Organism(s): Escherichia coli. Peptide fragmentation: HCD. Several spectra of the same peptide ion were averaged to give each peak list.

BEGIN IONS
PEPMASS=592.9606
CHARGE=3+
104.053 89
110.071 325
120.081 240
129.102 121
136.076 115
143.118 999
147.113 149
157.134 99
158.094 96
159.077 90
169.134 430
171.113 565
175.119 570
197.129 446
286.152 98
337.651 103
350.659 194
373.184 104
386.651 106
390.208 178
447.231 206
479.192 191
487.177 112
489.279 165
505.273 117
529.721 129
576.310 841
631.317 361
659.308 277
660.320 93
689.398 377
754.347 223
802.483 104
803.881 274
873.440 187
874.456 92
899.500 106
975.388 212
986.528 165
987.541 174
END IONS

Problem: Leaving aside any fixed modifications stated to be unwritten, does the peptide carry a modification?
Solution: Yep: a sodium ion in place of a proton on D5.

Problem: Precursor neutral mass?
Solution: 1775.860 Da, from (m/z − 1.00728) × 3.

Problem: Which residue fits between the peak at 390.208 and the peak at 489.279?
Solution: That is a gap of 99.071, so it matches valine (V) (residue mass 99.068).

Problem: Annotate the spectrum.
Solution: y1 (175.119), y3 (390.208), y4 (489.279), y5 (576.310), y6 (689.398), y7 (802.483), y9 (987.541), y13++ (754.347), y14++ (803.881), b2 (171.113), b9 (975.388), y1-NH3 (158.094), y2-NH3 (286.152), y3-NH3 (373.184), y8-NH3 (899.500), b7-H2O++ (386.651), b9-H2O++ (479.192), a2 (143.118), immonium M (104.053), immonium H (110.071)

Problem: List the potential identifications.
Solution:
* AVVMDHDANIISVSQR with a sodium ion in place of a proton (+21.982 Da); the site is not settled: 99%

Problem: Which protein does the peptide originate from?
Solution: Glycerol kinase (glpK, P0A6F3), residues 19 to 34.

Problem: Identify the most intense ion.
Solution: The peak at m/z 143.118 is a2: the first 2 residues (AV), charge 1+, minus CO.